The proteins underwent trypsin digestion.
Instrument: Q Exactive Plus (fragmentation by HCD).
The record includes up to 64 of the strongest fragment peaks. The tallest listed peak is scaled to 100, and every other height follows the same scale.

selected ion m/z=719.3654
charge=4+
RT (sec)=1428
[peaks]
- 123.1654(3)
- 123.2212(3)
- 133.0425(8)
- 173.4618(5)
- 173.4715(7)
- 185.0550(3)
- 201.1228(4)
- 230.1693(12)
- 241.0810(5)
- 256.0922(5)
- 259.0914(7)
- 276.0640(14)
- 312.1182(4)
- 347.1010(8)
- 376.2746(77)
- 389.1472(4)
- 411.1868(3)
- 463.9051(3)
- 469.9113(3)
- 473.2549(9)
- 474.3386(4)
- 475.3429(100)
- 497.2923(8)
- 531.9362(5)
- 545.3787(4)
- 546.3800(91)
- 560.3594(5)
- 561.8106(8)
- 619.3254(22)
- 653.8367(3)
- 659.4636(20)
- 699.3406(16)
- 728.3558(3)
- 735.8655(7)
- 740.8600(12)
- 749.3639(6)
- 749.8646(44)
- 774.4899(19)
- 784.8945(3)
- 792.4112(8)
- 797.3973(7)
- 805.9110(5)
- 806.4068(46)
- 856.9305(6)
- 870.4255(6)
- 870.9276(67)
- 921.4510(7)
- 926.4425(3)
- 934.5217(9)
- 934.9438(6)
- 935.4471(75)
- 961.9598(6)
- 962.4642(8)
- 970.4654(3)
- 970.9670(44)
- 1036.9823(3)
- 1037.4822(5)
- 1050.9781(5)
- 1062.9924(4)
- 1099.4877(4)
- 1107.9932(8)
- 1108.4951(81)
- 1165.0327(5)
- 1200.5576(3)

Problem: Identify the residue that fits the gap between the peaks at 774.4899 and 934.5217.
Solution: A gap of 160.0318 fits cysteine (C) with carbamidomethylation, residue mass 160.0306.

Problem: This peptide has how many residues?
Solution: 18 residues.

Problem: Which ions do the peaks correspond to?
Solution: [(376.2746, "y1"), (475.3429, "y2"), (546.3800, "y3"), (659.4636, "y4"), (774.4899, "y5"), (934.5217, "y6"), (473.2549, "b2"), (497.2923, "b4++"), (561.8106, "b5++"), (619.3254, "b6++"), (699.3406, "b7++"), (749.8646, "b8++"), (806.4068, "b9++"), (870.9276, "b10++"), (935.4471, "b11++"), (970.9670, "b12++"), (1050.9781, "b13++"), (1108.4951, "b14++"), (1165.0327, "b15++"), (1200.5576, "b16++"), (740.8600, "b8-H2O++"), (797.3973, "b9-H2O++"), (926.4425, "b11-H2O++"), (961.9598, "b12-H2O++"), (1099.4877, "b14-H2O++"), (241.0810, "EE-H2O internal"), (259.0914, "EE internal"), (276.0640, "DC[Carbamidomethyl] internal"), (347.1010, "AC[Carbamidomethyl]D internal"), (389.1472, "C[Carbamidomethyl]DL internal"), (133.0425, "C(cam) immonium"), (230.1693, "cleaved tag"), (962.4642, "b12-H2O++ isotope")]

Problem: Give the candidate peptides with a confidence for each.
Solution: [TMT6plex]-QDYK[TMT6plex]EDC[Carbamidomethyl]TLEEAC[Carbamidomethyl]DLAVK[TMT6plex] (99%)